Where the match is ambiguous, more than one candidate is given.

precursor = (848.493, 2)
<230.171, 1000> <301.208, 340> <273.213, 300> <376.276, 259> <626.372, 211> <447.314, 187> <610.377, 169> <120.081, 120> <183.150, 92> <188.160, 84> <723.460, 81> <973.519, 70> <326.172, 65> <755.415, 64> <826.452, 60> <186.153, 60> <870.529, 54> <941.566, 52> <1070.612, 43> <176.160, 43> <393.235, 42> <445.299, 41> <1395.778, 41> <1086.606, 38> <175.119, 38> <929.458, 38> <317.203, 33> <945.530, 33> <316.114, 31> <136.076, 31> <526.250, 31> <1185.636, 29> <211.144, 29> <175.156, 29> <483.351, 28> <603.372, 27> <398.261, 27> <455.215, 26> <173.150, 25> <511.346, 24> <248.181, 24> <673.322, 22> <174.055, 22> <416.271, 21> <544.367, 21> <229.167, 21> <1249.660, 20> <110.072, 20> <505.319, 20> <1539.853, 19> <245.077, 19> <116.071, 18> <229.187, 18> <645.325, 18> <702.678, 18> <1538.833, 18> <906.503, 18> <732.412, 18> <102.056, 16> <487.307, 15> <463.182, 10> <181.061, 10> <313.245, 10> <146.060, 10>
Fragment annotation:
* 376.276 = y1 +K(+229.16)
* 447.314 = y2 +A
* 610.377 = y3 +Y
* 723.460 = y4 +L
* 870.529 = y5 +F
* 941.566 = y6 +A
* 1070.612 = y7 +E
* 1185.636 = y8 +D
* 1395.778 = y10 +PI
* 301.208 = b1 +(+229.16)-A
* 398.261 = b2 +P
* 511.346 = b3 +I
* 626.372 = b4 +D
* 755.415 = b5 +E
* 826.452 = b6 +A
* 973.519 = b7 +F
* 1086.606 = b8 +L
* 1249.660 = b9 +Y
* 273.213 = a1
* 483.351 = a3
* 945.530 = a7
* 183.150 = PI-CO internal
* 211.144 = PI internal
* 245.077 = DE internal
* 316.114 = DEA internal
* 326.172 = PID internal
* 455.215 = PIDE internal
* 463.182 = DEAF internal
* 526.250 = PIDEA internal
* 673.322 = PIDEAF internal
* 102.056 = imm(E)
* 120.081 = imm(F)
* 136.076 = imm(Y)
* 230.171 = tag ion
Leading candidate: (+229.16)-APIDEAFLYAK(+229.16) [99%]
Explained intensity: 82% | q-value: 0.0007 | Taxon: Mus musculus | Neutral mass: 1694.971 Da | Residues the ladder does not order: none

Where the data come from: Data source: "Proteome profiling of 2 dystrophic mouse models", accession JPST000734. In terms of species, the sample is from Mus musculus. Recorded for this sample: strain: C57BL/6 background; material: tibialis anterior muscle; health: mixed: healthy and Duchenne muscular dystrophy models; time: 80 weeks of age; multiplexed genotypes: wild type, mdx, mdx52 (3 mice each); fraction: IEF fraction 41. Proteins were digested with trypsin. Precursors were fragmented using HCD; instrument: Q Exactive.